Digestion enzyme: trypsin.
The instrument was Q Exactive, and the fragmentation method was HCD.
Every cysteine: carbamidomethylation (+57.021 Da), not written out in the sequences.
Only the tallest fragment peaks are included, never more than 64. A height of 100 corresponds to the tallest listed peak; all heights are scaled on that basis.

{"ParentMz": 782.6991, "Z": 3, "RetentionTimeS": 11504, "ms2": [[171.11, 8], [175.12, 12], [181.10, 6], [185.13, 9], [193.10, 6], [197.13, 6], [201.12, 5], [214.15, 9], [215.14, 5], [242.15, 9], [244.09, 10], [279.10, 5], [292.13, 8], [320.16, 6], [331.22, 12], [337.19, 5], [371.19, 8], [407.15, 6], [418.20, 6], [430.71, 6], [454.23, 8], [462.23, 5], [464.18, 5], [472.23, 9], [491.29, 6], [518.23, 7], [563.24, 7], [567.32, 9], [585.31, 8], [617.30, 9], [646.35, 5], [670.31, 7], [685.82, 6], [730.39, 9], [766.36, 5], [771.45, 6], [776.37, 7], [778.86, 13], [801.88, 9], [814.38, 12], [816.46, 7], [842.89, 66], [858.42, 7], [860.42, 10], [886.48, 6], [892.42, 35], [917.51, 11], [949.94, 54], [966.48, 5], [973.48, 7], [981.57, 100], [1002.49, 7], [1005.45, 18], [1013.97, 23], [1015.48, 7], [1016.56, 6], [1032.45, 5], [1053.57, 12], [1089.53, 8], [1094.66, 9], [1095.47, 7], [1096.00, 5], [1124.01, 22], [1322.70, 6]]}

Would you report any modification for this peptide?
Negative.

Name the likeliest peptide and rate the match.
1) VGYQDVGAWTFFDSTPEDRR | 99%

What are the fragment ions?
175.12 → y1
331.22 → y2
860.42 → y7
430.71 → y7 2+
685.82 → y11 2+
778.86 → y12 2+
814.38 → y13 2+
842.89 → y14 2+
892.42 → y15 2+
949.94 → y16 2+
1013.97 → y17 2+
1124.01 → y19 2+
320.16 → b3
563.24 → b5
1005.45 → y17-NH3 2+
244.09 → internal QD
407.15 → internal YQD
464.18 → internal GYQD

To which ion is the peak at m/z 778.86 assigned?
That's y12 2+ at m/z 778.86, in other words the last 12 residues (WTFFDSTPEDRR), charge 2+.

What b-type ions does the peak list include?
b3 and b5.